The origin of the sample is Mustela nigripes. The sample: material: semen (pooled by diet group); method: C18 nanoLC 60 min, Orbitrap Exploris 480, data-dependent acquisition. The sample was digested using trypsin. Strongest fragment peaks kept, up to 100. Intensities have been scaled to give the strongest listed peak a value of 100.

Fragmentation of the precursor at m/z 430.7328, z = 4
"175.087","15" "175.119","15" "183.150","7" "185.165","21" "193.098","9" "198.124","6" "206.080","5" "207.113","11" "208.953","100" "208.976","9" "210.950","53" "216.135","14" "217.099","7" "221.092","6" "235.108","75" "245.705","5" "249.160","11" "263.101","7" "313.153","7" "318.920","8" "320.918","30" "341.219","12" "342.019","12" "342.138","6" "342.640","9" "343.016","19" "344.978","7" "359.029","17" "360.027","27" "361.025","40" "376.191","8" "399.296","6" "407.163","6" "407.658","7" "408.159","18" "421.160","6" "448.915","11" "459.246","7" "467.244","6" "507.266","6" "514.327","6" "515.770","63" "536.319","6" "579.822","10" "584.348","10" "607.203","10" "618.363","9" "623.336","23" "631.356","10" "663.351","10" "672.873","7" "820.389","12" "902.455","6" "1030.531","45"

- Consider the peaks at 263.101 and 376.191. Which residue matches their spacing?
  The separation is 113.090, consistent with leucine or isoleucine (L/I) at residue mass 113.084.

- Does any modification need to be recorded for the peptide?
  Yes. What should be reported: carbamidomethylation on C12.

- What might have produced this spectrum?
  DFIVSKPILRDC[Carbamidomethyl]EK
ID confidence: very high

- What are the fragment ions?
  {"235.108": "a2", "263.101": "b2", "376.191": "b3", "448.915": "y11+++", "467.244": "y7++", "507.266": "y8-NH3++", "515.770": "y8++", "579.822": "y9++", "623.336": "y10++", "672.873": "y11++", "820.389": "y6", "1030.531": "y8"}

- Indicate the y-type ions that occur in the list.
  y6, y7, y8, y9, y10 and y11.

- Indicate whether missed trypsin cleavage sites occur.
  Uncut after R10; total 1.

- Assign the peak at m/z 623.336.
  You are looking at y10++ at m/z 623.336, which corresponds to the last 10 residues (SKPILRDCEK), charge 2+.